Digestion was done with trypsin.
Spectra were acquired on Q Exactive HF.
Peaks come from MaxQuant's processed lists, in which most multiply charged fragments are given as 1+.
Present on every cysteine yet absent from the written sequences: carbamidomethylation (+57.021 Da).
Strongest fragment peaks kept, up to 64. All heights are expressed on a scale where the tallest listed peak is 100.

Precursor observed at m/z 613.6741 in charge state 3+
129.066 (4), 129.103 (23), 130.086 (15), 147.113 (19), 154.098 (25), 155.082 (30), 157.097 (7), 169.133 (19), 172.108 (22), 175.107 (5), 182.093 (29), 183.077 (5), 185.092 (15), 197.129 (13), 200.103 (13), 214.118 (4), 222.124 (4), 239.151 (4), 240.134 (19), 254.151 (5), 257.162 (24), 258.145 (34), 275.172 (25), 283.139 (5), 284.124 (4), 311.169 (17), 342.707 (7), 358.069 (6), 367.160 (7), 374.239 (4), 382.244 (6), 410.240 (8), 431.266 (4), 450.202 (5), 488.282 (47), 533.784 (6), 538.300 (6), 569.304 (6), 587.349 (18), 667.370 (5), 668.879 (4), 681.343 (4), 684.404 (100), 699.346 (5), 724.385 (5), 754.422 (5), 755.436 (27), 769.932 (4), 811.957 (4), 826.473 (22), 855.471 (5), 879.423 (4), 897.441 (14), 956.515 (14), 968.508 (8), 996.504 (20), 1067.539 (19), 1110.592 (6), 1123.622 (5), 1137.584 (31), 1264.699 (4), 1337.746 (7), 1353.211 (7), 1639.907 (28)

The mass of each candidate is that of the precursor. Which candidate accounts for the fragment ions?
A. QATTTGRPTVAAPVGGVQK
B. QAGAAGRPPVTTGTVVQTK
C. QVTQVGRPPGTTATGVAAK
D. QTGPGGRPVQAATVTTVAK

Which one? A, QATTTGRPTVAAPVGGVQK.

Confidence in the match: very high
Assignments: 129.103 y1-H2O, 130.086 y1-NH3, 147.113 y1, 157.097 internal VG, 169.133 internal PV-CO, 172.108 a2, 182.093 b2-H2O, 183.077 b2-NH3, 197.129 internal PV, 200.103 b2, 214.118 internal VGG, 240.134 internal AAP, 254.151 internal PVG, 257.162 y2-H2O, 258.145 y2-NH3, 275.172 y2, 283.139 b3-H2O, 284.124 b3-NH3, 311.169 internal PVGG, 342.707 y7++, 374.239 y3, 410.240 internal PVGGV, 431.266 y4, 488.282 y5, 533.784 b11-H2O++, 538.300 internal PVGGVQ, 569.304 b12-H2O++, 587.349 y6, 667.370 y7-NH3, 668.879 y14++, 684.404 y7, 699.346 b7-NH3, 724.385 b16-H2O++, 755.436 y8, 769.932 y16++, 811.957 y17-NH3++, 826.473 y9, 897.441 b9-NH3, 996.504 b10-NH3, 1067.539 b11-NH3, 1137.584 b12-H2O, 1639.907 y17